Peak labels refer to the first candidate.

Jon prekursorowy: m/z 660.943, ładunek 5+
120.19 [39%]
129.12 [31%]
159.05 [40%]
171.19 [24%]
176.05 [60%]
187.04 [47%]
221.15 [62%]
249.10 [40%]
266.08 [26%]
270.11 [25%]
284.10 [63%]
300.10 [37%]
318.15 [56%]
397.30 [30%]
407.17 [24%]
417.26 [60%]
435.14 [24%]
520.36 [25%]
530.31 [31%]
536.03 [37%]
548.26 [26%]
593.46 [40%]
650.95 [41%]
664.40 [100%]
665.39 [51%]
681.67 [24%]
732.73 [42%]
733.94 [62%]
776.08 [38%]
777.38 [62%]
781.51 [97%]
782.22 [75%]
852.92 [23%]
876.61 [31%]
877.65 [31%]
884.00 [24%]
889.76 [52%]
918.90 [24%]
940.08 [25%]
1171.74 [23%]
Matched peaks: 664.40 is y6; 781.51 is y21+++; 284.10 is y2; 221.15 is a2; 777.38 is y7; 318.15 is b3-H2O; 665.39 is y6 iso1; 732.73 is y20+++; 650.95 is y12++; 593.46 is y11++; 249.10 is b2; 120.19 is imm(F); 536.03 is y10++; 129.12 is y1-H2O; 530.31 is b5-H2O; 876.61 is y8; 397.30 is y3; 548.26 is b5; 266.08 is y2-H2O; 520.36 is a5; 407.17 is a4; 435.14 is b4; 1171.74 is y21++
Proposed peptide: FTSVIPTNVFGPHDNFNIDDGHVLPGLIHK (confidence 99%)
Modifications: none
Elemental formula: C152H226N40O43
Calculated mass: 3299.6727 Da
Share of listed intensity explained: 60%
Bond coverage: 13 of 29
Neutral mass: 3299.679 Da
Residues the ladder does not order: F1-T2, S3-V4, P6-V9, G11-I18, G21-H22, P25-L27, H29-K30

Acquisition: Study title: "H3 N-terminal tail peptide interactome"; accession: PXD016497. Organism(s): Xenopus laevis. Sample details: material: egg extract; extract: biotinylated H3.3 N-terminal tail peptide pull-down, streptavidin beads. Protease for the digest: trypsin. Setup: Orbitrap Fusion, HCD. MS2 resolution: low (0.5 m/z tolerance).